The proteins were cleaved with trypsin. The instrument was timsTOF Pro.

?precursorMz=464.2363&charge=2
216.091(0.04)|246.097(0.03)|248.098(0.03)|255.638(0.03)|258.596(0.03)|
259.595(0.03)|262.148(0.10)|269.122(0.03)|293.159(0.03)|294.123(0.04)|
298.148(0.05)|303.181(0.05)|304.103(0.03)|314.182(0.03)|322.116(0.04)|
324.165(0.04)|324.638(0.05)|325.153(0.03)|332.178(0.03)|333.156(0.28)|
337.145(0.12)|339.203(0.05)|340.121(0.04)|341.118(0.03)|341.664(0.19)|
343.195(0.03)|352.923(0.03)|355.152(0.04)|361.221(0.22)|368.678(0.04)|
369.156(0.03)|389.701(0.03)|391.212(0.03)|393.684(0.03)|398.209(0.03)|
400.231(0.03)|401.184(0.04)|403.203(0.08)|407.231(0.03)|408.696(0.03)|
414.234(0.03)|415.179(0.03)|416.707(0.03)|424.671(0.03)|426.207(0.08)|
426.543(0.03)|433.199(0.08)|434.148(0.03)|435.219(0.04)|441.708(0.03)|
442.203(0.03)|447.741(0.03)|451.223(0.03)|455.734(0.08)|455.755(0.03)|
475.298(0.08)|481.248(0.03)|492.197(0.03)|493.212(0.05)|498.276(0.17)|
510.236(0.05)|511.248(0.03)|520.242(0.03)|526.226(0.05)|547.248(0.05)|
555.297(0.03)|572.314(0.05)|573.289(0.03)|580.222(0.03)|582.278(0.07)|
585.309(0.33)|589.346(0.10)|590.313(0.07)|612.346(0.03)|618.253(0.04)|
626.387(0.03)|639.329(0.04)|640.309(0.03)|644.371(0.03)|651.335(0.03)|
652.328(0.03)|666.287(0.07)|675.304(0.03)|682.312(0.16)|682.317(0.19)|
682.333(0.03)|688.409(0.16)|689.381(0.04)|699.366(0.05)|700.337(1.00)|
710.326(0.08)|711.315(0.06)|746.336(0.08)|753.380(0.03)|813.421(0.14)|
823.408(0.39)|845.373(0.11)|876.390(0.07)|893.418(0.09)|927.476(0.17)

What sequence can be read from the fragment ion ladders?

With a charge of 2+, the precursor at m/z 464.2363 amounts to 926.458 Da as a neutral molecule.

y ladder (C-terminus first), start = water + proton (19.018):
y2 262.148: +243.130 = perhaps D + K, or R + S (order unknown)
y3 361.221: +99.073 = V
y4 498.276: +137.055 = H
y5 585.309: +87.033 = S
y6 700.337: +115.028 = D
y7 813.421: +113.084 = L/I
What is left from the last y ion to MH+: 114.04 = N

These singly charged ions give only part of the sequence: NLDSHV{243.130}. Mass does not tell L from I, so L stands for either.

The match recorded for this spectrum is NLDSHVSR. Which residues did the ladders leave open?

SR accounts for the 243.130 gap (calc. 243.133).
Peptide mass: 926.457 Da (calculated).

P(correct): 99%
Assignments:
- 262.148: y2
- 293.159: y5^2
- 324.165: internal SHV
- 325.153: b3-18
- 341.664: y6-18^2
- 361.221: y3
- 398.209: y7-18^2
- 481.248: y4-17
- 498.276: y4
- 585.309: y5
- 682.333: y6-18
- 700.337: y6
- 813.421: y7